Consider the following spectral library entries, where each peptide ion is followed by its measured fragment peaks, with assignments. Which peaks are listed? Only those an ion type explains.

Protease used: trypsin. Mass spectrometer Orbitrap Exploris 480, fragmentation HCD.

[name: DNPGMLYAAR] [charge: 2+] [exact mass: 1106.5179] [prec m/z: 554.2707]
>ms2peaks
175.120 <31> y1
202.083 <10> a2
212.068 <9> b2-H2O
213.052 <10> b2-NH3
230.078 <26> b2
286.124 <21> int PGM
310.105 <7> b3-NH3
317.196 <16> y3
367.127 <28> b4-NH3
384.155 <9> b4
439.734 <100> y8++
480.260 <62> y4
545.756 <11> precursor-NH3++
593.344 <68> y5
724.385 <46> y6
781.407 <96> y7
878.461 <87> y8
Confidence: 0.99

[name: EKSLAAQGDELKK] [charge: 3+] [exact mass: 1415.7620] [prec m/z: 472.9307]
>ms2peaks
101.072 <34> immonium Q
102.056 <9> a1
115.088 <4> int AA-CO
129.103 <88> y1-H2O
130.087 <8> y1-NH3
143.083 <6> int AA
147.114 <16> y1
173.057 <4> int GD
173.130 <19> int SL-CO
200.104 <8> int AQ
201.125 <12> int SL
240.136 <31> b2-H2O
242.189 <6> int LK
258.146 <7> b2
272.162 <10> int SLA
275.209 <15> y2
291.667 <6> b6-H2O++
302.100 <12> int GDE
327.168 <7> b3-H2O
345.198 <12> y6++
388.295 <11> y3
400.218 <12> y7-H2O++
400.714 <31> y7-NH3++
409.228 <6> y7++
415.185 <5> int GDEL
440.253 <19> b4-H2O
444.745 <9> y8++
458.263 <4> b4
466.928 <25> precursor-H2O+++
480.266 <14> y9++
499.324 <4> y4-H2O
511.290 <42> b5-H2O
517.338 <14> y4
529.301 <14> b5
580.324 <14> y11++
582.329 <19> b6-H2O
600.342 <11> b6
632.363 <14> y5
689.387 <100> y6
799.433 <6> y7-H2O
800.421 <46> y7-NH3
817.446 <20> y7
888.483 <14> y8
959.523 <14> y9
Confidence: 0.99

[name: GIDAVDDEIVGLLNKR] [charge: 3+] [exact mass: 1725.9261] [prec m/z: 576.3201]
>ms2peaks
143.119 <100> a2
159.077 <7> int DA-CO
171.114 <23> b2
175.119 <8> y1
187.072 <12> int DA
215.104 <2> int VD
229.121 <2> int ID
231.064 <2> int DD
245.079 <3> int DE
286.142 <20> b3
329.185 <2> a4
330.131 <4> int VDD
357.179 <3> b4
360.107 <9> int DDE
400.266 <4> y7++
401.170 <4> int DAVD
417.257 <4> y3
459.174 <4> int VDDE
473.190 <5> int DDEI
521.328 <4> y9++
530.345 <9> y4
578.840 <7> y10++
636.356 <17> y11++
643.431 <4> y5
685.890 <19> y12++
700.452 <44> y6
721.409 <10> y13++
769.911 <3> y14-H2O++
770.418 <5> y14-H2O++ isotope
778.923 <36> y14++
799.525 <38> y7
912.607 <13> y8
1041.653 <6> y9
1156.675 <7> y10
1271.709 <16> y11
Confidence: 0.99